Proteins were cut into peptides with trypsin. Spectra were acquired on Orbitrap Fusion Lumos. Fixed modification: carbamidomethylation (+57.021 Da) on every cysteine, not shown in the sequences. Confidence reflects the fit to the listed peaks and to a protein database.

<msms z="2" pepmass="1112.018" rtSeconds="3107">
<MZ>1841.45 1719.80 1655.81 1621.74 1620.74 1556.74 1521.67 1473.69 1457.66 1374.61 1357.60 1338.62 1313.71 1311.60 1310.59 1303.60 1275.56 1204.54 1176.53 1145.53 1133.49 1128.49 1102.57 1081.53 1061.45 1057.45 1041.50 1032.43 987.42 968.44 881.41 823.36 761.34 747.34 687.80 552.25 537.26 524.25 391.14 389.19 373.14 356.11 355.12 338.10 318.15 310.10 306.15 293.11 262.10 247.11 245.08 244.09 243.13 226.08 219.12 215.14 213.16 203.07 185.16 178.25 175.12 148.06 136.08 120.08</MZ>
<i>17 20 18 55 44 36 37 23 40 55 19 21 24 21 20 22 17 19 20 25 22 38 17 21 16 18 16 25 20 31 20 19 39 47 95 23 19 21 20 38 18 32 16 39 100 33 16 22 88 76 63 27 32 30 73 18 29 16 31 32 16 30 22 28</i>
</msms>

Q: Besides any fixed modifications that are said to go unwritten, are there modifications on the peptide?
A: Yes, the peptide is modified: oxidation on M1.

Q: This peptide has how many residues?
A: 19 residues.

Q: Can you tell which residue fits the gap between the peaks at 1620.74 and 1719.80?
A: The spacing of 99.06 matches valine (V), whose residue mass is 99.07.

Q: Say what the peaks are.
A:
148.06  y1
262.10  y2
391.14  y3
247.11  b2
318.15  b3
389.19  b4
552.25  b5
1145.53  b10
687.80  b12^2
1521.67  b13
761.34  b13^2
1620.74  b14
1719.80  b15
244.09  y2-H2O
245.08  y2-NH3
373.14  y3-H2O
968.44  b9-CH4SO
1081.53  b10-CH4SO
1310.59  b12-CH4SO
1457.66  b13-CH4SO
1556.74  b14-CH4SO
1655.81  b15-CH4SO
219.12  a2
524.25  a5
185.16  VI-CO internal
213.16  VI internal
215.14  IE-CO internal
243.13  IE internal
306.15  AAY internal
120.08  immonium F
136.08  immonium Y
1311.60  b12-CH4SO M+1
1621.74  b14 M+1

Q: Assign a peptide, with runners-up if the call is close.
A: M[+15.9949]VAAYIDDHINDFVVIENE, almost certain, 99%

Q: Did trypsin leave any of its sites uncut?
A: No, none.

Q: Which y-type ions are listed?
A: y1, y2 and y3.

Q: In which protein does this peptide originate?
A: DNA mimic protein DMP19 C-terminal domain-containing protein (CTM58_13315, A0A2M8TPX7), residues 151 to 169 (other genes whose proteins hold it: 6).